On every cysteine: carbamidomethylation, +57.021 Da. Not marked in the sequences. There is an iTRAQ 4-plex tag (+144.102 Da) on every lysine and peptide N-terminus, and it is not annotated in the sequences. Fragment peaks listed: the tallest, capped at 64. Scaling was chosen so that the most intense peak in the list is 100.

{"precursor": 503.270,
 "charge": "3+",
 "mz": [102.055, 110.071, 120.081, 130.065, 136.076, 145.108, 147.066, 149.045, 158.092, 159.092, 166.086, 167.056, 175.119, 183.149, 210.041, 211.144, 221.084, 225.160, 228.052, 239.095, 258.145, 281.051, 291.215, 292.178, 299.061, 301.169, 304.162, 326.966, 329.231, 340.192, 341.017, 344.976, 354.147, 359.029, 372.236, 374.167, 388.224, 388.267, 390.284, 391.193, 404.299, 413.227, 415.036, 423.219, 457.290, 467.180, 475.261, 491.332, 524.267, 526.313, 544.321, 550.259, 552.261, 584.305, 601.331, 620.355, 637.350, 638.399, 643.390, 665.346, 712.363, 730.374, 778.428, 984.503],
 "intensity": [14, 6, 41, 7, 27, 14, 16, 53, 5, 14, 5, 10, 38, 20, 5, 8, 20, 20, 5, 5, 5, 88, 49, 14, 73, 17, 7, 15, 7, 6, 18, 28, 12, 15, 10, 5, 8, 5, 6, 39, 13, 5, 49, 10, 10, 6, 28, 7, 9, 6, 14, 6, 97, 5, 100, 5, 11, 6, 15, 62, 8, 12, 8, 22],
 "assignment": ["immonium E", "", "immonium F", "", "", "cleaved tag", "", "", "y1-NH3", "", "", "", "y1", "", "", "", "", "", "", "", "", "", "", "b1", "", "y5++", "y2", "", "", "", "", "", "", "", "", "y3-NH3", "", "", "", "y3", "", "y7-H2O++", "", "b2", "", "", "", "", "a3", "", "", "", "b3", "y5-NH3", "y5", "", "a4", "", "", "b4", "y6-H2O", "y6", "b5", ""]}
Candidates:
1. FMELLEPLSER (0.99)
PTMs: only the fixed ones | Matched intensity: 41% | Cleavages seen: 9 of 10 | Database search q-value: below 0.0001 | Species: Mus musculus | Neutral mass: 1506.788 Da | Residues whose order the peaks leave open: P7-L8

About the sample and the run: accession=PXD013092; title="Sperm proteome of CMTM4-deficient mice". Sample: Mus musculus. Protease: trypsin. Data acquired on Q Exactive.